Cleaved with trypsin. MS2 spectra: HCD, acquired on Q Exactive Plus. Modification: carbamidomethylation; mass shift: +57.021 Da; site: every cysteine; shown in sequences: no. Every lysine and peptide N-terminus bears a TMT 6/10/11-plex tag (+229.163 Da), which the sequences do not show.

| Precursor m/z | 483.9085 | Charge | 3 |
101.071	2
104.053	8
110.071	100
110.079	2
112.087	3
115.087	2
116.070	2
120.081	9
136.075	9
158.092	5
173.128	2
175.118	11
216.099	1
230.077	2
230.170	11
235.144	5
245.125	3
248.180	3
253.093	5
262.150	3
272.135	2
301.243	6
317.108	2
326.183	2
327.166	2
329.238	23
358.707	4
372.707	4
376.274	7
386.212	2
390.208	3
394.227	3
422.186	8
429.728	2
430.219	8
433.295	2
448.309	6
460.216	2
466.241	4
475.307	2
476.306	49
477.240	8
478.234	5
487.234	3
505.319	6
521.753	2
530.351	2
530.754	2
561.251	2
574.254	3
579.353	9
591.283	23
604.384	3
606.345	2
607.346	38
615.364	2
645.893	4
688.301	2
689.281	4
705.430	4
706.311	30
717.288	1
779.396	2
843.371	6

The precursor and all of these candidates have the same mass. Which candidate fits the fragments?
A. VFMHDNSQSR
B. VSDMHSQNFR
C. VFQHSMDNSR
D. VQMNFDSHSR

Answer: A
Count the b and y ions that match: 14 for A, 4 for B, 5 for C and 4 for D.

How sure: 99%
Interpreted peaks: y1 175.118 | y2 262.150 | y3 390.208 | y4 477.240 | y5 591.283 | y6 706.311 | y7 843.371 | y7^2+ 422.186 | b1 329.238 | b2 476.306 | b3 607.346 | b4^2+ 372.707 | b5^2+ 430.219 | b7^2+ 530.754 | y1-17 158.092 | y2-17 245.125 | y4-17 460.216 | y5-17 574.254 | y6-18 688.301 | y6-17 689.281 | b7-18^2+ 521.753 | a1 301.243 | a2 448.309 | a3 579.353 | p-17^3+ 478.234 | int(SQ) 216.099 | int(DN) 230.077 | int(HD) 253.093 | int(DNS) 317.108 | imm. Q 101.071 | imm. M 104.053 | imm. H 110.071 | imm. R-17 112.087 | imm. F 120.081 | tag ion 230.170